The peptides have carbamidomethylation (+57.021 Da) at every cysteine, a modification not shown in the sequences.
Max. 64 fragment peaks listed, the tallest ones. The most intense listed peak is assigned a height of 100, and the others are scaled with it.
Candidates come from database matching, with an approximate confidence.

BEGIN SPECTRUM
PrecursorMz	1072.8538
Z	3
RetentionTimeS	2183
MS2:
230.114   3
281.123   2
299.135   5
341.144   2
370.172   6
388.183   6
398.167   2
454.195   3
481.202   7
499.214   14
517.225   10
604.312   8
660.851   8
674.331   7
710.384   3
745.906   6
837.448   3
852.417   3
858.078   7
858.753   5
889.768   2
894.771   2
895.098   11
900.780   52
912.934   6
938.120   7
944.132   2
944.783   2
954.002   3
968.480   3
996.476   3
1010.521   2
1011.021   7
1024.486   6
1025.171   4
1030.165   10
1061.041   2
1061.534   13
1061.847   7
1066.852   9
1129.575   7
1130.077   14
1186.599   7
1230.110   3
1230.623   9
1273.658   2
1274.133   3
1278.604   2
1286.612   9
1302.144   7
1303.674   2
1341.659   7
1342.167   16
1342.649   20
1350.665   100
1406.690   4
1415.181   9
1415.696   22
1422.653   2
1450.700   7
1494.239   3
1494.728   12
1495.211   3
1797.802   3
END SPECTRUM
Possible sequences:
  GATSAEPGSSNHTNMGNLAVLSQGNTSSSRRK [probable]
Mods: none | Monoisotopic mass: 3215.5338 Da | Error: +1.8 ppm | Matched intensity: 53% | Precursor neutral mass: 3215.540 Da
Peaks accounted for:
604.31: y11++
660.85: y12++
710.38: y13++
745.91: y14++
1010.52: y19++
1061.04: y20++
1129.58: y21++
1186.60: y22++
1230.11: y23++
1302.14: y25++
1350.67: y26++
1415.18: y27++
1450.70: y28++
1494.24: y29++
1030.17: y30+++
230.11: b3
388.18: b5
517.23: b6
1797.80: b19
1303.67: y12-NH3
1341.66: y26-H2O++
1342.17: y26-NH3++
1406.69: y27-NH3++
299.14: b4-H2O
370.17: b5-H2O
499.21: b6-H2O
996.48: b21-H2O++
1066.85: precursor-H2O+++
1130.08: y21++ 13C

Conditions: The sample was sourced from Homo sapiens. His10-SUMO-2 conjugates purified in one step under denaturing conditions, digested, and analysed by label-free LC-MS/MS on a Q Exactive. Sample details: strain: U2OS; treatment: hydroxyurea; time: 24 h; extract: His10-SUMO-2 conjugate purification (denaturing). Digestion of the proteins employed trypsin. These are HCD spectra.